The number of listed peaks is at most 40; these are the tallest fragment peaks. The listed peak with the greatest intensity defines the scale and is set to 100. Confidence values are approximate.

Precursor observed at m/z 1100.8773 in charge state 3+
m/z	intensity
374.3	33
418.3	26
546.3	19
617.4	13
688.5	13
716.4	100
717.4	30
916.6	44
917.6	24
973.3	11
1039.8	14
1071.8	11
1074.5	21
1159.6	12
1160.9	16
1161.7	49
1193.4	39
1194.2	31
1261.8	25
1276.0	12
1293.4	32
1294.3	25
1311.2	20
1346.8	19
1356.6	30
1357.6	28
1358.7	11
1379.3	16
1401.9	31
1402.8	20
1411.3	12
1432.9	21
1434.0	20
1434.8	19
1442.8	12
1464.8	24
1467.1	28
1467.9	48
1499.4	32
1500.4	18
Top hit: [+304.2054]-LQAALDNEAGGRPAM[+15.9949]EPGNGSLDLGGDAAGR, 0.90
Modifications: an iTRAQ 8-plex tag on the N-terminus and oxidation on M15; Mass error: -0.2 ppm; Explained intensity: 46%; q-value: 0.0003; Protein: Heterogeneous nuclear ribonucleoprotein U (Hnrnpu, Q6IMY8); Residues: 38-68; Observed mass: 3299.610 Da
Ion assignments: 374.3 -> y4, 418.3 -> b1, 546.3 -> y6, 617.4 -> b3, 688.5 -> b4, 716.4 -> y8, 717.4 -> y8 M+1, 916.6 -> b6, 917.6 -> b6 M+1, 973.3 -> b16²⁺, 1071.8 -> y23²⁺, 1159.6 -> b8, 1193.4 -> y25²⁺, 1293.4 -> b23²⁺, 1356.6 -> y15, 1357.6 -> y15 M+1

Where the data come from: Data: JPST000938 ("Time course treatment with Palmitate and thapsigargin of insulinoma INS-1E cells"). Sample species: Rattus rattus. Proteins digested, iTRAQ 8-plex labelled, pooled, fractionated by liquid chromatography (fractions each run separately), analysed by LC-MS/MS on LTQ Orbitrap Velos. The sample: material: INS-1E insulinoma cells; strain: INS-1E. Protein cleavage by trypsin. Spectra were acquired by CID fragmentation; the instrument was LTQ Orbitrap Velos. The fragment scans are low resolution (about ±0.5 m/z).